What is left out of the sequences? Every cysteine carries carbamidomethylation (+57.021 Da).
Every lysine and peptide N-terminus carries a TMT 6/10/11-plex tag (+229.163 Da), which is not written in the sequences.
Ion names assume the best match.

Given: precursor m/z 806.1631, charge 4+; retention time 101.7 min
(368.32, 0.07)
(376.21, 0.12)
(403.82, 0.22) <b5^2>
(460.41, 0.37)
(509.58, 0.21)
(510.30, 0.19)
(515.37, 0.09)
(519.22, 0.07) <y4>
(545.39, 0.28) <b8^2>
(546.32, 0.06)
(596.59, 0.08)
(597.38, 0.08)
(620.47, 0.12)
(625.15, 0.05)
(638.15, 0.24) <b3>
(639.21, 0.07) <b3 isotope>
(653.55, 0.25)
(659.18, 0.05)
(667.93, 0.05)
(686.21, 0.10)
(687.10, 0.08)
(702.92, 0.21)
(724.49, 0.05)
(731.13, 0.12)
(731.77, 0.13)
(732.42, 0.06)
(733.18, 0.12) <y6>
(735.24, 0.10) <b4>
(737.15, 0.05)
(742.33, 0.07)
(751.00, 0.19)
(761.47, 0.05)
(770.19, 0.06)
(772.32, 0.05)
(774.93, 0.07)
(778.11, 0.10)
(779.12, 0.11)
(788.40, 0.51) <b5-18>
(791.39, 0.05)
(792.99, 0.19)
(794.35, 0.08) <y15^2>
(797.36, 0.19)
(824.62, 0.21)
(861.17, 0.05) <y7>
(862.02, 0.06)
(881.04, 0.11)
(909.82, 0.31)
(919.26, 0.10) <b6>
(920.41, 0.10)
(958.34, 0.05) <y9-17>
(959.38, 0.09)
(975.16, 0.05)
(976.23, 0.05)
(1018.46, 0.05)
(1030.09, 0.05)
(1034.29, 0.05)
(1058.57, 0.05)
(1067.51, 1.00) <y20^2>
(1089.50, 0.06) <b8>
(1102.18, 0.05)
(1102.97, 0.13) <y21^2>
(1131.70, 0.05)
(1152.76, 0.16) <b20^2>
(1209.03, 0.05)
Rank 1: YMNPAIVAPDAFDIIDLSAGGQLTTDQR
Probability correct: 90%
Elemental formula: C139[13C]4H226N35[15N]O46S; Intensity explained: 39%; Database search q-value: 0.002; From protein: Ras GTPase-activating-like protein IQGAP1 (IQGAP1, P46940); Position in protein: 1195-1222; Residues the ladder does not order: Y1-N3, P9-D13, I14-G20, L23-T24, T25-R28

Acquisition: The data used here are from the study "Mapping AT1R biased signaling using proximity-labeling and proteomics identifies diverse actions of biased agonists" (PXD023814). The sample was taken from Homo sapiens. Protease used: trypsin. Precursor fragmentation: CID. Fragments were measured at unit resolution, so match them within 0.5 m/z.